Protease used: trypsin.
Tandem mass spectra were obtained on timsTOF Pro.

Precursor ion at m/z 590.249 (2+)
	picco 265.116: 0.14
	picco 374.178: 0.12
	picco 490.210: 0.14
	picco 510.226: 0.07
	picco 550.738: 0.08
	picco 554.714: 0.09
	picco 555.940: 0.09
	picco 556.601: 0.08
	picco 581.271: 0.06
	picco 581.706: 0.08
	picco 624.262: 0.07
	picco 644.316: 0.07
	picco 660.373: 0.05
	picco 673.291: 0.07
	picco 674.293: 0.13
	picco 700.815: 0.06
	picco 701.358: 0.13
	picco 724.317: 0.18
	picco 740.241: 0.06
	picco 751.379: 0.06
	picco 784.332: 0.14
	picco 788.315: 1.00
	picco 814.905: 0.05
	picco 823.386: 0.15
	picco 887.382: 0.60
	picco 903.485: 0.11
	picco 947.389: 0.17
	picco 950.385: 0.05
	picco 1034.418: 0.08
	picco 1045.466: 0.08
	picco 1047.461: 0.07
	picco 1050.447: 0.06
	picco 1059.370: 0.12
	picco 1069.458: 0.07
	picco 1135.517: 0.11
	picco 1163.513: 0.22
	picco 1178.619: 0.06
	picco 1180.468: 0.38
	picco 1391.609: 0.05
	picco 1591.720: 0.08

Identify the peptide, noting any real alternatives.
EYVDYM[Oxidation]SEK [firm, 99%]

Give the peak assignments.
265.116	a2
510.226	y4
673.291	y5
724.317	y6-CH4SO
788.315	y6
823.386	y7-CH4SO
887.382	y7
1050.447	y8